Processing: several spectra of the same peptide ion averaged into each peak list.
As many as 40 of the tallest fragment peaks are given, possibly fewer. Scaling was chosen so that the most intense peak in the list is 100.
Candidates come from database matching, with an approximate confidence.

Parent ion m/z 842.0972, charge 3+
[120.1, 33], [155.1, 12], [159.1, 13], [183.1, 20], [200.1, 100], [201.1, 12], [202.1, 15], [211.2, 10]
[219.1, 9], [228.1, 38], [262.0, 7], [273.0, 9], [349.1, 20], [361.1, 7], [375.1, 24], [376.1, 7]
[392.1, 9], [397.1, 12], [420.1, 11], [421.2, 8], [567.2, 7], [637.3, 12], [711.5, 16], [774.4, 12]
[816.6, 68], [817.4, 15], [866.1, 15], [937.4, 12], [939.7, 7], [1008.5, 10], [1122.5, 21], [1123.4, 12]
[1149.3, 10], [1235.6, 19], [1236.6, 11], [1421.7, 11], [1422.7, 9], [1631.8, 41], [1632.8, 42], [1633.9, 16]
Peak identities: 120.1 [F immonium] | 159.1 [W immonium] | 200.1 [a2] | 211.2 [y3++ or b2-NH3] | 228.1 [b2] | 375.1 [b3] | 376.1 [b3 M+1] | 421.2 [y3] | 637.3 [y5] | 711.5 [y11++] | 774.4 [y6] | 816.6 [y13++] | 866.1 [y14++] | 937.4 [y7] | 939.7 [y15++] | 1008.5 [y8] | 1122.5 [y9] | 1123.4 [y9 M+1] | 1149.3 [y19++] | 1235.6 [y10] | 1236.6 [y10 M+1] | 1421.7 [y11] | 1422.7 [y11 M+1] | 1631.8 [y13] | 1632.8 [y13 M+1]
Candidates:
1. NIFASNFVPLWLNAYHSEFVR - 99%
Modified residues: none
Elemental formula: C121H170N30O30
Theoretical neutral mass: 2523.2699 Da
Intensity explained: 76%
Order not fixed by the main ion series: N1-I2, A4-N6, P9-L10, S17-E18, F19-R21

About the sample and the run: The sample derives from Zea mays. The technique used to fragment the peptides was HCD. The fragment scans are low resolution (about ±0.5 m/z).